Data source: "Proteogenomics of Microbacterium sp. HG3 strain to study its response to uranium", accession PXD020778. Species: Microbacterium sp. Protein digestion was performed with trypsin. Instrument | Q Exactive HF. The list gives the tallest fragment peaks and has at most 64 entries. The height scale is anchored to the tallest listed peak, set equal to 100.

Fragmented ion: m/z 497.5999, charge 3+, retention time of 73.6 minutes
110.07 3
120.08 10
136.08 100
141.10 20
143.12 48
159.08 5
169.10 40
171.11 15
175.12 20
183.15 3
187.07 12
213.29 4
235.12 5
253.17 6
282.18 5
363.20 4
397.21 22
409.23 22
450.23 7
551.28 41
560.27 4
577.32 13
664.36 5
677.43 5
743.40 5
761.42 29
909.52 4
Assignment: GLYPAIDPLTSTSR (confident)
Modified residues: none
Molecular formula: C66H107N17O22
Mass error: +0.1 ppm
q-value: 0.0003
Precursor neutral mass: 1489.778 Da
Annotated peaks: y1 at 175.12, y3 at 363.20, y4 at 450.23, y5 at 551.28, y6 at 664.36, y7 at 761.42, b2 at 171.11, y7-18 at 743.40, a2 at 143.12, internal-PA-28 at 141.10, internal-PA at 169.10, internal-PAI at 282.18, internal-PAID at 397.21, imm. Y at 136.08